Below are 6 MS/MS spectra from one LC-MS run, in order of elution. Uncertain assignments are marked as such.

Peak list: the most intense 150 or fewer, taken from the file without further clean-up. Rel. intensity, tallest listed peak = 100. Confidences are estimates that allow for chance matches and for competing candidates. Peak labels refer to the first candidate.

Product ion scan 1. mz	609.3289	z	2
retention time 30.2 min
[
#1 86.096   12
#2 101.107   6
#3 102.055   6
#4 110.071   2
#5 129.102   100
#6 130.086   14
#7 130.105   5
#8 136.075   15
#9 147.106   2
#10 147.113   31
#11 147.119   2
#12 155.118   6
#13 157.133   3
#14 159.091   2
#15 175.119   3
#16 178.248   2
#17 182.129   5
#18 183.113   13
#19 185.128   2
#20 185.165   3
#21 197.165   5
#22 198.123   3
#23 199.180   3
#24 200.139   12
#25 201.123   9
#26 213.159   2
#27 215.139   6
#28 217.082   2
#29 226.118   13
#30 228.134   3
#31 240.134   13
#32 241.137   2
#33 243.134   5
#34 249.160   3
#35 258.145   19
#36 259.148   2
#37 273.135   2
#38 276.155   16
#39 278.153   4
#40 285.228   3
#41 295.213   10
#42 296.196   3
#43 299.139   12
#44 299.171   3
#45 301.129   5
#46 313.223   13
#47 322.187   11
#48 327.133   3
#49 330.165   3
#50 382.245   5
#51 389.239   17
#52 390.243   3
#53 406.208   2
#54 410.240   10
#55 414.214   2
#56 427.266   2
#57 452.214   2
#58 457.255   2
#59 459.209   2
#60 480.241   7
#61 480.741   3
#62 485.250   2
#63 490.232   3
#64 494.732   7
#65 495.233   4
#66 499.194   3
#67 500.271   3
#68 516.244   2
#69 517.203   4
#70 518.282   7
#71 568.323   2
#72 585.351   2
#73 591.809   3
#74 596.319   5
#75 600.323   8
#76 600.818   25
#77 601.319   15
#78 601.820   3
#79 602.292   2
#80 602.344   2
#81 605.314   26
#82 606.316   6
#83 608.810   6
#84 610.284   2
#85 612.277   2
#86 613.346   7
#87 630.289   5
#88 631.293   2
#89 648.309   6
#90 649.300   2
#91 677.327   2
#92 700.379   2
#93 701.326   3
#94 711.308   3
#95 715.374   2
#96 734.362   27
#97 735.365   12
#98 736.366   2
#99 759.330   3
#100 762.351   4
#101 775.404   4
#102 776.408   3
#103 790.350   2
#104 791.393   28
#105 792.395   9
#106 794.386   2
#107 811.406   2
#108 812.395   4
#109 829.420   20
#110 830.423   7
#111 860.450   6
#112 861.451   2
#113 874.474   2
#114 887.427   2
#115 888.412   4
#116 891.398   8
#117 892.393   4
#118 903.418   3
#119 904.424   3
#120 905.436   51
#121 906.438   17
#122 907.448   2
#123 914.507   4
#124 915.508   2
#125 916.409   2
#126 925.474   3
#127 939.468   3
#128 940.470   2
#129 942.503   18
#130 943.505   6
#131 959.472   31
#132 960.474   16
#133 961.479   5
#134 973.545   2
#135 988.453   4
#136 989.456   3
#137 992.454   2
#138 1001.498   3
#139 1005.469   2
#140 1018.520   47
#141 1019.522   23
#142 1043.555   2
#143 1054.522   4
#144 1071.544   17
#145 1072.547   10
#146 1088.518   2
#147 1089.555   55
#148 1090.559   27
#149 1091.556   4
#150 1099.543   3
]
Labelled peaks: 86.10 L/I immonium, 101.11 a1, 102.06 E immonium, 129.10 y1-H2O, 130.09 y1-NH3, 130.11 y1-H2O 13C, 147.11 y1, 157.13 AI-CO internal, 159.09 W immonium, 182.13 b2-H2O, 183.11 b2-NH3, 185.13 AI internal, 200.14 b2, 215.14 EL-CO internal, 217.08 SE internal, 228.13 IN internal, 243.13 EL internal, 258.15 y2-H2O, 259.15 y2-H2O 13C, 273.14 NW-CO internal, 276.16 y2, 285.23 a3, 295.21 b3-H2O, 296.20 b3-NH3, 299.17 AIN internal, 301.13 NW internal, 313.22 b3, 330.17 SEL internal, 389.24 y3, 390.24 y3 13C, 406.21 b7-H2O++, 410.24 b4-NH3, 414.21 INW internal, 427.27 b4, 459.21 SELE internal, 485.25 AINW internal, 500.27 y4-H2O, 516.24 WSEL internal, 517.20 NWSE internal, 518.28 y4, 585.35 a5, 596.32 b5-NH3, 600.32 precursor-H2O++, 600.82 precursor-NH3++, 601.32 precursor-NH3++ 13C, 601.82 precursor-NH3++ 13C2, 605.31 y5, 606.32 y5 13C, 613.35 b5, 700.38 b6, 791.39 y6, 792.40 y6 13C, 811.41 b7-H2O, 812.40 b7-NH3, 829.42 b7, 830.42 b7 13C, 887.43 y7-H2O, 888.41 y7-NH3, 905.44 y7, 906.44 y7 13C, 907.45 y7 13C2, 914.51 a8, 915.51 a8 13C, 925.47 b8-NH3, 942.50 b8, 943.51 b8 13C, 1001.50 y8-NH3, 1018.52 y8, 1019.52 y8 13C, 1043.56 a9, 1054.52 b9-NH3, 1071.54 b9, 1072.55 b9 13C, 1089.56 y9, 1090.56 y9 13C, 1091.56 y9 13C2
Plausible peptides:
#1 KAINWSELEK: 0.99
Looks chimeric with: DLPTYHPDMK/2 at m/z 608.79, with 278.15 y2, 490.23 y4, 790.35 y6, 891.40 y7, 988.45 y8

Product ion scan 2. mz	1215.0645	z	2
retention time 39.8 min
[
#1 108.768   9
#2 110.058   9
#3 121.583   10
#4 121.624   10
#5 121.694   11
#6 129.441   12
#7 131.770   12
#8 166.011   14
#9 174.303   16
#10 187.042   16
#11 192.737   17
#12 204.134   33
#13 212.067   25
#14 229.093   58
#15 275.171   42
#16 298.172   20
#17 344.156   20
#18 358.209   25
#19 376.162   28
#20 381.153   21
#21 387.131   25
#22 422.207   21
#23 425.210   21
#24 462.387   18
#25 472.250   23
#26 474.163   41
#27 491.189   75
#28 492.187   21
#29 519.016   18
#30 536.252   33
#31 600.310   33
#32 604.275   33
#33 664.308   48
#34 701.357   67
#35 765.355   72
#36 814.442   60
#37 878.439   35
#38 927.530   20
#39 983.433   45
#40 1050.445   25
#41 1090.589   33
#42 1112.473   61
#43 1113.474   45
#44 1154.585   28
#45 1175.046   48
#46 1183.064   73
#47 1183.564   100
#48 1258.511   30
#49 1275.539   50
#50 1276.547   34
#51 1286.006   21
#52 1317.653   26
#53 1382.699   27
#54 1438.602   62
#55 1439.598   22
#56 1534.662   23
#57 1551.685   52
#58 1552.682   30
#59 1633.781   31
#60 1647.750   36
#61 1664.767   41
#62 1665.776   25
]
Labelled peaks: 204.13 y2, 212.07 b2-NH3, 229.09 b2, 275.17 y3, 344.16 TGAN internal, 358.21 y4-CH4SO, 376.16 b3, 381.15 NHE internal, 422.21 y4, 472.25 y5-CH4SO, 474.16 b4-NH3, 491.19 b4, 536.25 y5, 600.31 y7-CH4SO, 604.28 b5, 664.31 y7, 701.36 y8-CH4SO, 765.36 y8, 814.44 y9-CH4SO, 878.44 y9, 927.53 y10-CH4SO, 983.43 b8, 1090.59 y11-CH4SO, 1112.47 b9, 1113.47 b9 13C, 1154.59 y11, 1183.06 precursor-CH4SO++, 1183.56 precursor-CH4SO++ 13C, 1258.51 b10-NH3, 1275.54 b10, 1276.55 b10 13C, 1317.65 y12, 1382.70 y13-CH4SO, 1438.60 b11, 1439.60 b11 13C, 1534.66 b12-NH3, 1551.69 b12, 1552.68 b12 13C, 1647.75 b13-NH3, 1664.77 b13, 1665.78 b13 13C
Plausible peptides:
#1 NNFDIQNHEYYIITGANM[+15.9949]AGK: 0.99

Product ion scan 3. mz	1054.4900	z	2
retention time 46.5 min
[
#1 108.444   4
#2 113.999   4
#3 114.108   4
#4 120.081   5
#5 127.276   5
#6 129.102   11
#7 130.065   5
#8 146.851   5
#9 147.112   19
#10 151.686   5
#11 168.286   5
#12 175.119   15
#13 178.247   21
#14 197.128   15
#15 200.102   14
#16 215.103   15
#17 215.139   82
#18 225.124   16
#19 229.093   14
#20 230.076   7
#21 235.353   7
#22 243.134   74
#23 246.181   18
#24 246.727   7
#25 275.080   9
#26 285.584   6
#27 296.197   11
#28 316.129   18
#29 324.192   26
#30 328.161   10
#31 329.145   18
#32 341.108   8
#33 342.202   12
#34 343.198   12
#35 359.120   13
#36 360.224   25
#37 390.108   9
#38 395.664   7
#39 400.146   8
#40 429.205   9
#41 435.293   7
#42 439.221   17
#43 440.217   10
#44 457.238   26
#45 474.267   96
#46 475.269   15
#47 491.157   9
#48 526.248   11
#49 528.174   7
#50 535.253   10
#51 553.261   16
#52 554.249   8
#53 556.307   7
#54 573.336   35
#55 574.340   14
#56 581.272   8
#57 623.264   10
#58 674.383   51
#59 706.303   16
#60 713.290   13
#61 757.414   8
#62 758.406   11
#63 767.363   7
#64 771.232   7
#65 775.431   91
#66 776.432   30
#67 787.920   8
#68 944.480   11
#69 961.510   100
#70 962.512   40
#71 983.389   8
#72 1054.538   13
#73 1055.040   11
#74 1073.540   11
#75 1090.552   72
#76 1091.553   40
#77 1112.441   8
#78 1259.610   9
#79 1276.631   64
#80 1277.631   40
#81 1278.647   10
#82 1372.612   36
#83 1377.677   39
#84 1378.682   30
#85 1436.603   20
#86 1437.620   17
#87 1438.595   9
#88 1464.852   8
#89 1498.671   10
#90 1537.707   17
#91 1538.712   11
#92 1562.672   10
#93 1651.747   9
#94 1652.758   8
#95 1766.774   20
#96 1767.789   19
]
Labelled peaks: 129.10 y1-H2O, 147.11 y1, 215.10 VD internal, 215.14 a2, 225.12 b2-H2O, 229.09 NN internal, 230.08 DN internal, 243.13 b2, 246.18 y2, 275.08 NC[+57.0215] internal, 316.13 WE internal, 324.19 b3-H2O, 328.16 VNN internal, 329.15 VDN internal, 342.20 b3, 343.20 y3-NH3, 360.22 y3, 390.11 DNC[+57.0215] internal, 429.21 TVNN internal, 439.22 b4-H2O, 474.27 y4, 475.27 y4 13C, 491.16 DNC[+57.0215]T internal, 553.26 b5-H2O, 554.25 b5-NH3, 556.31 y5-NH3, 573.34 y5, 574.34 y5 13C, 674.38 y6, 713.29 b6-H2O, 757.41 y7-H2O, 758.41 y7-NH3, 775.43 y7, 776.43 y7 13C, 944.48 y8-NH3, 961.51 y8, 962.51 y8 13C, 1090.55 y9, 1091.55 y9 13C, 1259.61 y10-NH3, 1276.63 y10, 1277.63 y10 13C, 1377.68 y11, 1378.68 y11 13C, 1537.71 y12, 1538.71 y12 13C, 1651.75 y13, 1652.76 y13 13C, 1766.77 y14, 1767.79 y14 13C
Plausible peptides:
#1 ELVDNC[+57.0215]TWEWTTVNNVK: 0.99

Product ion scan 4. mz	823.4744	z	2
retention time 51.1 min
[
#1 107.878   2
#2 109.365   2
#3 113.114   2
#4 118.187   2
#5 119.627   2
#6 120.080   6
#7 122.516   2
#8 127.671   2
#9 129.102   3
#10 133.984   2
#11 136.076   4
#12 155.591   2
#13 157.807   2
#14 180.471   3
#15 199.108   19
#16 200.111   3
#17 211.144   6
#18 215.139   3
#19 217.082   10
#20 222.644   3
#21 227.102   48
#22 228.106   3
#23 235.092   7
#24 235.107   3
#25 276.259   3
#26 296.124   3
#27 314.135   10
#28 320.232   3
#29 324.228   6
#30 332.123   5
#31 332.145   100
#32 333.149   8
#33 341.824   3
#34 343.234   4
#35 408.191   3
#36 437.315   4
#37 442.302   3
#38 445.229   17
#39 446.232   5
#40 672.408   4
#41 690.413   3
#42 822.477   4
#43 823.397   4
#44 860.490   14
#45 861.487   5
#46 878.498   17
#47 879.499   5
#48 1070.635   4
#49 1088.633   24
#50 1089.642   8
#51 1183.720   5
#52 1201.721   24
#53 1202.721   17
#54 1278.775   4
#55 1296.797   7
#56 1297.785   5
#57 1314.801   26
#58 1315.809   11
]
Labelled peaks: 120.08 F immonium, 199.11 TP internal, 200.11 TP internal 13C, 211.14 PL internal, 215.14 TI internal, 217.08 y2-H2O, 227.10 PE internal, 228.11 PE internal 13C, 235.09 y2, 235.11 FS internal, 314.14 y3-H2O, 324.23 PLI internal, 332.15 y3, 333.15 y3 13C, 343.23 b3, 437.32 PLIL internal, 442.30 b4, 445.23 y4, 446.23 y4 13C, 672.41 b6-H2O, 690.41 b6, 860.49 b8-H2O, 861.49 b8-H2O 13C, 878.50 b8, 879.50 b8 13C, 1088.63 b10, 1089.64 b10 13C, 1201.72 b11, 1202.72 b11 13C, 1296.80 b12-H2O, 1314.80 b12, 1315.81 b12 13C
Plausible peptides:
#1 KTIVTFSTPLILPES: 0.99

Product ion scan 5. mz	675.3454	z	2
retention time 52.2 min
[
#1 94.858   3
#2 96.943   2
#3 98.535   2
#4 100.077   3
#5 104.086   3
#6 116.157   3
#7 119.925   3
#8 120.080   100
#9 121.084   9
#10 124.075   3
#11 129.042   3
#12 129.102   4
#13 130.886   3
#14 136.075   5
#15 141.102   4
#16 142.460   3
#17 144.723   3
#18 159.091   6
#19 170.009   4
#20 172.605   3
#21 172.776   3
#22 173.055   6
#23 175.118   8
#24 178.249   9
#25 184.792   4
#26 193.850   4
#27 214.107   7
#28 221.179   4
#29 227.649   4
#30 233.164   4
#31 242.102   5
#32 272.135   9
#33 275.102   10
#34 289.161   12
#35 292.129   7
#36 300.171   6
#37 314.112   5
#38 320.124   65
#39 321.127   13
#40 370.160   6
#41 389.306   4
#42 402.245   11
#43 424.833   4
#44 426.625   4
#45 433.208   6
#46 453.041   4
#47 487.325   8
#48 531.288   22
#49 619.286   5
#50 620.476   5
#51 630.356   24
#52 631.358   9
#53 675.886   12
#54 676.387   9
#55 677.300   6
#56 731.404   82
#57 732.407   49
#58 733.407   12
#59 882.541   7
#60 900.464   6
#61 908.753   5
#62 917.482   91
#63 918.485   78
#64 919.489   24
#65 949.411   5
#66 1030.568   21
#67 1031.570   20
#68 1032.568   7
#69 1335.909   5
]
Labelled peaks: 120.08 F immonium, 121.08 F immonium 13C, 159.09 W immonium, 173.06 b2, 175.12 y1, 272.14 y2-NH3, 289.16 y2, 292.13 a3, 300.17 LW internal, 320.12 b3, 321.13 b3 13C, 402.25 y3, 433.21 b4, 531.29 y4, 619.29 b5, 630.36 y5, 631.36 y5 13C, 731.40 y6, 732.41 y6 13C, 733.41 y6 13C2, 900.46 y7-NH3, 917.48 y7, 918.49 y7 13C, 919.49 y7 13C2, 1030.57 y8, 1031.57 y8 13C, 1032.57 y8 13C2
Plausible peptides:
#1 DGFLWTVEINR: 0.99

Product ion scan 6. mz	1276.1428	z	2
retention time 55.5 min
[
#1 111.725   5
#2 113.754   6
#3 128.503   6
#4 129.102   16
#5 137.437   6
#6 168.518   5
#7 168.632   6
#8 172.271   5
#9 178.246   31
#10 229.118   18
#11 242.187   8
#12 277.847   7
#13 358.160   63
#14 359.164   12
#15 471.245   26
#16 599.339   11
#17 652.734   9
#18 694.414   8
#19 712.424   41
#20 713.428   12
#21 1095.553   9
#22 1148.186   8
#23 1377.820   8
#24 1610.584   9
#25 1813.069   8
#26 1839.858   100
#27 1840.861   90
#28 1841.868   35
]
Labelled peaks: 229.12 b2, 242.19 IK internal, 358.16 b3, 359.16 b3 13C, 471.25 b4, 599.34 b5, 694.41 b6-H2O, 712.42 b6, 713.43 b6 13C, 1839.86 y16, 1840.86 y16 13C, 1841.87 y16 13C2
Plausible peptides:
#1 LDEIKIPIIEC[+57.0215]AEYMETSALGR: 0.60
#2 none of these: 0.40

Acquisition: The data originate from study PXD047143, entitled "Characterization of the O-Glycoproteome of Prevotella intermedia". The sample was obtained from Prevotella intermedia ATCC 25611 = DSM 20706. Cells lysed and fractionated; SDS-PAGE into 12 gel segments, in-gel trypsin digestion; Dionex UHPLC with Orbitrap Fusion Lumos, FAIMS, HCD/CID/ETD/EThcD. Recorded for this sample: strain: ATCC 25611. Enzyme used for proteolysis: trypsin. Instrument = Orbitrap Fusion Lumos.